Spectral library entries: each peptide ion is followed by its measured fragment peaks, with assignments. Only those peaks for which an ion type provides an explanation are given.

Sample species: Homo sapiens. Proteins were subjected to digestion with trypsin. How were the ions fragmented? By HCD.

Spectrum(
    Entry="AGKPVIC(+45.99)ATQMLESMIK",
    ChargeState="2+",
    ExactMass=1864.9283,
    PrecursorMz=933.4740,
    mz_array=[129.102, 1609.779, 1300.572, 186.123, 1413.656, 197.128, 169.133, 1151.579, 257.160, 1080.542, 453.282, 566.365, 805.391, 478.270, 310.212, 1512.722, 354.212, 851.435, 979.497, 607.312, 147.112, 260.195, 869.438, 720.393, 715.357, 459.208, 538.370, 1588.712, 786.395, 1146.546, 325.221],
    intensity_array=[100, 63, 50, 38, 33, 29, 22, 18, 17, 16, 15, 14, 13, 13, 12, 12, 10, 9, 8, 7, 7, 7, 6, 6, 5, 5, 4, 4, 4, 4, 3],
    annotation=["y1-H2O+", "y14+", "y11+", "internal-GK", "y12+", "internal-PV", "internal-PV-CO", "y10+", "b3+", "y9+", "b5+", "b6+", "y14++", "y4+", "internal-PVI", "y13+", "b4+", "y7+", "y8+", "y5+", "y1+", "y2+", "y15++", "y6+", "b7+", "internal-PVIC(+45.99)", "a6+", "b15-H2O+", "b8+", "b11+", "internal-KPV"]
)
P(correct): 99%